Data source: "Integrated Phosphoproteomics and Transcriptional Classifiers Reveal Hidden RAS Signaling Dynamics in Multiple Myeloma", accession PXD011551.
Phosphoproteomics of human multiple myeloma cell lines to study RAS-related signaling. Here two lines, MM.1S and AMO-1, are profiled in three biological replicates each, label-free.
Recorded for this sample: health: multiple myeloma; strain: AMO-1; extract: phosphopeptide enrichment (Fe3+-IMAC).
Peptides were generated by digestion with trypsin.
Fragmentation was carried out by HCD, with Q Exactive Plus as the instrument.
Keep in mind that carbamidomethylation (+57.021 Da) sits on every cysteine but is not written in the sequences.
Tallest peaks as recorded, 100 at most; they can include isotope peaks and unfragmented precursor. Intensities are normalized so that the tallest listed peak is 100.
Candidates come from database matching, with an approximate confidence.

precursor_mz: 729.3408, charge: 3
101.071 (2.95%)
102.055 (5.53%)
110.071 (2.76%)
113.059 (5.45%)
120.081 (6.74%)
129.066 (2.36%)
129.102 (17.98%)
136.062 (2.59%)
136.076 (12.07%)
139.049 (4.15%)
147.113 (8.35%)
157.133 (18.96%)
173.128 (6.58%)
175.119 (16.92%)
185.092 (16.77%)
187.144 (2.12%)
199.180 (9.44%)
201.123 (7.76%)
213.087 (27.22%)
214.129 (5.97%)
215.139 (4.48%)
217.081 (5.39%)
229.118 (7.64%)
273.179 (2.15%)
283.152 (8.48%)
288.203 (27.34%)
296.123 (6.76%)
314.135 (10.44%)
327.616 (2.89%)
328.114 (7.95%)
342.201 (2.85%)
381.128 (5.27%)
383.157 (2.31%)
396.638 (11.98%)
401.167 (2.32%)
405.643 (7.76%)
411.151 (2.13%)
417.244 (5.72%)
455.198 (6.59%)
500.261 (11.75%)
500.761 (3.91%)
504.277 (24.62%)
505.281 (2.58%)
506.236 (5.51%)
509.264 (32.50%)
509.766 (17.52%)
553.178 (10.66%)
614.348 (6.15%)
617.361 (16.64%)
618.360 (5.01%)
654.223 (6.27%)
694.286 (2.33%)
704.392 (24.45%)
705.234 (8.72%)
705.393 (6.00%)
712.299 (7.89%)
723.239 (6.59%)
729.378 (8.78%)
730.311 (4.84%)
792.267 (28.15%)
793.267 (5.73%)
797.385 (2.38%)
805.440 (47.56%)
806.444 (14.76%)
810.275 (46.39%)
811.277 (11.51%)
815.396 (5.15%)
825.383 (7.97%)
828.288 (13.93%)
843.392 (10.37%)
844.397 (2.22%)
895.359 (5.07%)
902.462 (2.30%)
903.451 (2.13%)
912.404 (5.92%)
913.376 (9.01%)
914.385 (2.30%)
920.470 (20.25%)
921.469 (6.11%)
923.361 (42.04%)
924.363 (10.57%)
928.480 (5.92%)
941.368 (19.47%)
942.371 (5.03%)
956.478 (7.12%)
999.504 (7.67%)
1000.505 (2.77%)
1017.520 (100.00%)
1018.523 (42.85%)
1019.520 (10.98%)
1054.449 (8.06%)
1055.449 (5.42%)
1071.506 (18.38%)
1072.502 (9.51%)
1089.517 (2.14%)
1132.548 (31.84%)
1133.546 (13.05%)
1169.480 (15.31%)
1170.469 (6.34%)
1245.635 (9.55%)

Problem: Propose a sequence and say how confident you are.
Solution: RGS(ph)GDTSSLIDPDTSLSELR
P(correct): 99%

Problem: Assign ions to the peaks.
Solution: 175.12 y1 | 288.20 y2 | 417.24 y3 | 504.28 y4 | 617.36 y5 | 704.39 y6 | 805.44 y7 | 920.47 y8 | 1017.52 y9 | 509.26 y9^2 | 1132.55 y10 | 1245.64 y11 | 214.13 b2 | 381.13 b3 | 553.18 b5 | 654.22 b6 | 327.62 b6^2 | 828.29 b8 | 941.37 b9 | 1054.45 b10 | 1169.48 b11 | 902.46 y8-H2O | 999.50 y9-H2O | 500.26 y9-H2O^2 | 283.15 b3-H3PO4 | 455.20 b5-H3PO4 | 723.24 b7-H2O | 810.28 b8-H2O | 405.64 b8-H2O^2 | 843.39 b9-H3PO4 | 923.36 b9-H2O | 956.48 b10-H3PO4 | 1071.51 b11-H3PO4 | 913.38 a9 | 173.13 int SL-CO | 185.09 int DP-CO | 201.12 int SL | 213.09 int DP | 217.08 int DT | 229.12 int ID | 296.12 int PDT-H2O | 314.14 int PDT | 328.11 int DPD | 342.20 int LID | 401.17 int PDTS | 102.06 E immonium | 500.76 y9-H2O^2 M+1 | 505.28 y4 M+1 | 509.77 y9^2 M+1 | 618.36 y5 M+1 | 705.39 y6 M+1 | 806.44 y7 M+1 | 811.28 b8-H2O M+1 | 844.40 b9-H3PO4 M+1 | 914.39 a9 M+1 | 921.47 y8 M+1 | 924.36 b9-H2O M+1 | 942.37 b9 M+1 | 1000.51 y9-H2O M+1 | 1018.52 y9 M+1 | 1019.52 y9 M+2 | 1055.45 b10 M+1 | 1072.50 b11-H3PO4 M+1 | 1133.55 y10 M+1